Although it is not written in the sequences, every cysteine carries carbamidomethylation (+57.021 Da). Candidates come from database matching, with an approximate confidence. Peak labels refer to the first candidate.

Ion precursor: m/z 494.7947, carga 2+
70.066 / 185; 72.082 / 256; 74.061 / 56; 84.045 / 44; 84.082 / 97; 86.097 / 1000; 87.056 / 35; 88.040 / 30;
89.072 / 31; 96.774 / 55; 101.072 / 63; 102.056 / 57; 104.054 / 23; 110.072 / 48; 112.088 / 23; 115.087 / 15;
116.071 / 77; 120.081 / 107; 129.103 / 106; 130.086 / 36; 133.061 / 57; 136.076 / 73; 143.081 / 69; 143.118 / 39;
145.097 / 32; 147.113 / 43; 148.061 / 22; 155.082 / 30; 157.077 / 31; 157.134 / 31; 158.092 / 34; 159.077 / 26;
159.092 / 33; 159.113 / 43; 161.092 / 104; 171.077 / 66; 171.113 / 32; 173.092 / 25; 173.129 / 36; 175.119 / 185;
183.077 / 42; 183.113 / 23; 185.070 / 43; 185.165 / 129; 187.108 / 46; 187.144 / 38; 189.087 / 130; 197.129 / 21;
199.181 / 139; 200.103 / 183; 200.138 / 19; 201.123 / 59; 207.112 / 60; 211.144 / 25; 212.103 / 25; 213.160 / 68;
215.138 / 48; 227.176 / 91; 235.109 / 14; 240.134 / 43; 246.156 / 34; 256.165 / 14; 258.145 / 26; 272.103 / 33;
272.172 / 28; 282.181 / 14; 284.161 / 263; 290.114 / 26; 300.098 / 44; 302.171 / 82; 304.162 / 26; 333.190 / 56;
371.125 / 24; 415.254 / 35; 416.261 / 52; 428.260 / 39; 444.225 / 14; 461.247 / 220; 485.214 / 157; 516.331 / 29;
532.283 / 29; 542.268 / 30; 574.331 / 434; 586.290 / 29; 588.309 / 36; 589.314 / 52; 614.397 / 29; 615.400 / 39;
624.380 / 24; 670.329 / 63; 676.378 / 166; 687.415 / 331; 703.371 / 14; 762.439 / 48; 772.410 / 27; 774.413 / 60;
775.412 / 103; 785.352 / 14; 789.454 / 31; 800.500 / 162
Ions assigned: 175.119 [y1], 246.156 [y2], 333.190 [y3], 461.247 [y4], 574.331 [y5], 687.415 [y6], 800.500 [y7], 189.087 [b2], 302.171 [b3], 415.254 [b4], 158.092 [y1-NH3], 444.225 [y4-NH3], 171.077 [b2-H2O], 284.161 [b3-H2O], 161.092 [a2], 159.077 [int. SA], 187.144 [int. TL-CO], 197.129 [int. TL-H2O], 199.181 [int. LL-CO], 215.138 [int. TL], 227.176 [int. LL], 74.061 [immonium T], 84.045 [immonium Q-NH3], 86.097 [immonium L/I], 101.072 [immonium Q], 112.088 [immonium R-NH3]
Candidates: {"STLLLQSAR": "confident, 99%"}
Elemental formula: C42H77N13O14
Error: +3.6 ppm
Intensity explained: 49%
Cleavages seen: 7 of 8
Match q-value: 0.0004
Neutral mass: 987.575 Da
Order not shown by the fragments: S1-T2

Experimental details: The protease used was trypsin. Mass spectrometer: Q Exactive. Fragmentation method: HCD.